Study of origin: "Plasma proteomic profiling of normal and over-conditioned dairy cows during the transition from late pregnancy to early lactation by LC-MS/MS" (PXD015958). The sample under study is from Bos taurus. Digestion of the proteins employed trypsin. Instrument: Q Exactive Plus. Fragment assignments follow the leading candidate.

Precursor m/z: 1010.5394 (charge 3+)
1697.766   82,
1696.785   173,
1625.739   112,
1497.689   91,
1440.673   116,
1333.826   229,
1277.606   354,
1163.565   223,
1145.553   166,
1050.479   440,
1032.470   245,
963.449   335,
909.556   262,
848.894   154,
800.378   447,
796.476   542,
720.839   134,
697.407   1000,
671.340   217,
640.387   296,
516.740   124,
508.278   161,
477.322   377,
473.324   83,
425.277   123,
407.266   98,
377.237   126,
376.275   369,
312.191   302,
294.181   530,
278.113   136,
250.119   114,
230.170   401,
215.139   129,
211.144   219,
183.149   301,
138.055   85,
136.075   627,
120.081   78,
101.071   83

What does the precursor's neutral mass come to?
Result 3028.596 Da; calc: (m/z − 1.00728) × 3.

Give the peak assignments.
697.41: y_4; 136.08: imm Y; 796.48: y_5; 294.18: internal-PLT-18; 800.38: b_4; 1050.48: b_6; 230.17: whole tag; 477.32: y_2; 376.28: y_1; 1277.61: b_8; 963.45: b_5; 312.19: internal-PLT; 183.15: internal-PL-28; 640.39: y_3; 909.56: y_6; 1032.47: b_6-18; 1333.83: y_10; 1163.57: b_7; 211.14: internal-PL; 671.34: b_3; 1696.79: b_12; 1145.55: b_7-18; 508.28: b_2; 278.11: internal-NY; 215.14: internal-LT; 377.24: b_1; 425.28: internal-PLTL; 1440.67: b_9; 250.12: internal-NY-28; 1625.74: b_11; 1497.69: b_10; 101.07: imm Q; 120.08: imm F

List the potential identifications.
(+229.16)-FMYEYSINYGQAPLTLLVGYTK(+229.16) (very high)

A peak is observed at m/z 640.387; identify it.
Peak m/z 640.387 -> y_3: the last 3 residues (YTK), charge 1+.

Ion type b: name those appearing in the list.
b1, b2, b3, b4, b5, b6, b7, b8, b9, b10, b11 and b12.